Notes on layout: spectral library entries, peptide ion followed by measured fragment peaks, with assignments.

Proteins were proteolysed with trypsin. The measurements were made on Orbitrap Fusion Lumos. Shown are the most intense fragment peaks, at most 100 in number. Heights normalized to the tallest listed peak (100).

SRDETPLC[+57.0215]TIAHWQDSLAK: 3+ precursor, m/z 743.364
110.071 14 immonium H
120.081 8
129.102 11 y1-18
130.086 7 y1-17
133.042 4 immonium C(cam)
143.118 100
147.112 11 y1
159.091 3 immonium W
198.160 3
199.144 23
200.139 5 y2-18
201.121 3 y2-17
204.134 5
218.149 10 y2
221.128 4
226.155 11
227.138 25
244.165 18
249.122 3
254.150 29 internal SLA-18
263.101 3
272.160 27 internal SLA
305.183 8
313.151 4
336.165 3
356.194 2
364.150 4
400.190 3
401.218 7
418.268 6 y4
429.178 2
447.189 4
476.226 3
485.234 5
488.214 5 b4
492.750 6 y8^2
498.267 5
499.251 5
516.278 65
528.270 3 y9^2
533.290 3 y5
534.252 6
585.296 4
589.254 14 b5
603.307 35
661.349 4 y6
686.307 10 b6
700.333 2
718.342 3
750.378 22
767.354 2
770.365 3
771.399 5 a7
784.369 5 b13^2
799.395 17 b7
820.386 3
838.383 3
847.435 16 y7
848.423 8
848.888 4
849.406 2
851.420 24
868.418 4
905.903 10 b15^2
934.443 3
935.446 4 y16^2
941.406 3 b8-18
952.469 31
959.427 5 b8
984.482 16 y8
992.475 3
993.434 3
997.463 5 b17-17^2
1032.473 4 b18-18^2
1041.478 4 b18^2
1042.467 9 b9-18
1049.488 3
1050.474 3
1055.525 14 y9
1060.467 11 b9
1067.493 40
1145.567 3
1150.605 3 y10-18
1168.601 3 y10
1169.636 3
1173.550 8 b10
1196.547 9
1214.566 69
1216.598 4 a11
1244.578 12 b11
1245.599 6
1297.600 3
1315.608 18
1325.609 3
1381.653 9 b12
1381.671 3
1422.689 6
1879.834 13 b16-18
1897.851 22 b16
2010.923 8 b17
Match probability: 0.99

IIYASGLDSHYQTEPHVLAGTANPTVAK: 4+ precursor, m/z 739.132
110.071 9 immonium H
129.102 5 y1-18
130.086 3 y1-17
136.076 30 immonium Y
143.117 3 internal GL-28
147.113 7 y1
171.113 3 internal GL
178.212 3
181.097 7 internal PT-18
199.108 2 internal PT
199.180 100 a2
207.112 7
207.123 7
218.149 16 y2
227.175 38 b2
235.121 14
249.159 6 y5-18^2
277.154 3 internal IY
317.218 6 y3
334.186 7 internal PHV
369.214 3 internal PTVA
373.173 3 internal SGLD
379.162 3 internal YASG
390.237 6 b3
464.247 3
515.317 22 y5
629.356 4 y6
700.397 5 y7
761.849 4
768.352 6
779.856 6
780.352 7
785.334 3
794.839 7
801.435 3 y8
803.383 6
831.364 6
838.389 9 b15^2
844.376 5
853.904 3
855.422 5 y25^3
855.765 9
856.424 6
858.465 35 y9
900.913 3
929.503 44 y10
948.997 3 y18^2
949.486 4
949.999 3
963.938 4
988.023 3
994.414 3
1041.492 2
1042.588 53 y11
1049.990 3
1061.529 4
1107.002 5
1108.501 4
1118.482 7
1119.041 6 b21-17^2
1119.507 6
1122.489 3
1141.646 22 y12
1189.506 8
1197.550 3
1206.557 2
1245.541 3
1265.550 8
1324.582 8
1334.549 3
1334.575 4
1352.564 11
1352.585 20
1354.557 4
1375.735 7
1375.769 20 y14
1395.626 6
1423.632 20
1451.651 8
1564.738 7
1586.682 33
1635.760 11
1657.750 8
1685.759 15
1699.795 5
1798.831 10
1870.857 8
1978.911 8
2010.927 5
2028.941 4
2034.011 7 y19
2049.944 15
2214.017 17
2215.169 11
2406.184 4 y23
2493.192 9
2493.219 22 y24
2708.320 5
2727.328 35 y26
2729.311 11
Match probability: 0.99

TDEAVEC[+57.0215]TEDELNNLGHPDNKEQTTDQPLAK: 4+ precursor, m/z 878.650
102.055 10 immonium E
110.071 6 immonium H
129.066 17
129.102 11 y1-18
130.086 8 y1-17
133.042 11 immonium C(cam)
143.118 12 internal AV-28
147.076 6
147.112 10 y1
171.076 20
171.112 9 internal AV
173.092 6 internal EA-28
178.191 7
183.076 5 internal EA-18
183.149 6
189.086 22 a2
199.071 7 b2-18
201.087 22 internal EA
201.122 10 y2-17
203.102 7 internal TT
217.082 83 b2
218.150 17 y2
229.118 11 internal VE
231.097 7 internal TE
234.090 8 internal C[+57.0215]T-28
244.075 7 internal C[+57.0215]T-18
245.077 26 internal DE
262.086 8 internal C[+57.0215]T
272.069 7 internal EC[+57.0215]-18
282.109 7
282.144 6 internal EAV-18
290.080 15 internal EC[+57.0215]
300.155 7 internal EAV
316.113 35 internal DEA
318.128 5 a3
328.115 15 b3-18
346.123 76 b3
355.108 6
371.155 7
373.117 18 internal EC[+57.0215]T-18
389.158 6
391.127 7 internal EC[+57.0215]T
399.151 21 b4-18
417.160 77 b4
428.285 54 y4
471.210 7
475.166 6 internal TEDE
488.234 7 a5
498.218 6 b5-18
506.157 12
516.230 15 b5
536.254 5
538.335 8
539.321 26 y5-17
556.344 26 y5
584.265 5 internal PDNKE
617.185 6
671.365 6 y6
772.415 13 y7
784.377 5 y14-17^2
852.909 6 y15-17^2
861.423 10 y15^2
863.723 5
873.464 24 y8
897.419 6
984.489 5 y9-17
994.454 6
1001.528 12 y9
1002.496 13
1003.989 8
1022.431 6
1029.425 9
1051.995 6 y19-17^2
1112.536 7 y10-18
1123.488 6
1130.555 17 y10
1157.491 7
1181.589 9 y21^2
1294.572 10
1295.095 5 y23-17^2
1303.598 6 y23^2
1354.147 10 y24^2
1372.676 5
1372.697 17 y12
1584.783 100 y14
1722.828 10
1778.858 36 y16
1891.941 13 y17
1988.932 10 y18-17
2120.033 50 y19
2233.098 32 y20
2345.088 10
2362.135 16 y21
2460.130 14 y22-17
2477.206 36 y22
2606.225 20 y23
2706.239 7
2707.241 15 y24
2848.283 8
2867.289 12 y25
Match probability: 0.99